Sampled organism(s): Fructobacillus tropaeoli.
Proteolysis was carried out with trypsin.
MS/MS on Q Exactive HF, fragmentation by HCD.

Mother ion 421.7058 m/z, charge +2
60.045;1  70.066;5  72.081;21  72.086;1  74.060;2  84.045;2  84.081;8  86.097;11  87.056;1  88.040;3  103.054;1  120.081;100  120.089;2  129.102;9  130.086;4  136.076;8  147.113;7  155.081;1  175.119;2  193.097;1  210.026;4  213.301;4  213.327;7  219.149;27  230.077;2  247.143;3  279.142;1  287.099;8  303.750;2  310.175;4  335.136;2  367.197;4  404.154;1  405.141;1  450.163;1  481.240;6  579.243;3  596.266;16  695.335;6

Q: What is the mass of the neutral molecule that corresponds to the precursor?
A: Taking the proton mass 1.00728 off the m/z and then multiplying by 2 gives 841.397 Da.

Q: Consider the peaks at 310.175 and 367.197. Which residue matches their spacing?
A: Spacing 57.022 -> glycine (G), residue mass 57.021.

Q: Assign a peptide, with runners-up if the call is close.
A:
1. FVDNGYK, probability 0.99

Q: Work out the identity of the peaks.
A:
147.113: y1
310.175: y2
367.197: y3
481.240: y4
596.266: y5
695.335: y6
247.143: b2
129.102: y1-H2O
130.086: y1-NH3
579.243: y5-NH3
219.149: a2
230.077: int DN
287.099: int DNG
335.136: int NGY
450.163: int DNGY
72.081: immonium V
84.081: immonium K-NH3
87.056: immonium N
88.040: immonium D
120.081: immonium F
136.076: immonium Y

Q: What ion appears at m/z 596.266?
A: The signal at m/z 596.266 is annotated y5: the last 5 residues (DNGYK), charge 1+.

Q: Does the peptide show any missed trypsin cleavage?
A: No, none.